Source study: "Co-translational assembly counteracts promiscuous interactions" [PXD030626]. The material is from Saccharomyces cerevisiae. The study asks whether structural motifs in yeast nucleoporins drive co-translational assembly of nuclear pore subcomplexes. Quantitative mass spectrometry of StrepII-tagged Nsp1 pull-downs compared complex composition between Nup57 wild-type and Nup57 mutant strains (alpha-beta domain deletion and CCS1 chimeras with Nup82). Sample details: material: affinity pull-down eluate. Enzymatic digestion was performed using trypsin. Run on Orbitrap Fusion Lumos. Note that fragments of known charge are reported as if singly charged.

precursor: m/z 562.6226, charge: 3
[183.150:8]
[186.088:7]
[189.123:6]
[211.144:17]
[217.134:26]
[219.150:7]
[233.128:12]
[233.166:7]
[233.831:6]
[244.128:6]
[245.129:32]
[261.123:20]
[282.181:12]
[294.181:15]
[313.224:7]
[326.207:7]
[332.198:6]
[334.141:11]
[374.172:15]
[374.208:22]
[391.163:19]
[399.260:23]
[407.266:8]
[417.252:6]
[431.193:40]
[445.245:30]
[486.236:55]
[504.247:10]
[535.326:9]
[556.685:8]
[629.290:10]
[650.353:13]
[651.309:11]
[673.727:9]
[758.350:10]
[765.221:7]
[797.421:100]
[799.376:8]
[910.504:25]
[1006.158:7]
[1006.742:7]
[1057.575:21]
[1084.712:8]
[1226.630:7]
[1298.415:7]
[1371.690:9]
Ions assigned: 244.128 b3, 294.181 y2, 391.163 internal FDQ, 407.266 y3, 504.247 internal IFDQ, 535.326 y4, 629.290 b7, 650.353 y5, 758.350 b8-18, 797.421 y6, 910.504 y7, 1057.575 y8, 1371.690 y11
Likeliest peptide: GVSAEGQFIFDQIFK
Chance of being right: 0.99
Not ruled out: none
Formula: C79H116N18O23
Calculated monoisotopic mass: 1684.8461 Da
Intensity explained: 35%
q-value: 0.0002
Source protein: Protein LSM12 (LSM12, P38828)
Position in protein: 110-124
Neutral mass: 1684.846 Da
Residues the ladder does not order: G1-S3, E5-Q7, F14-K15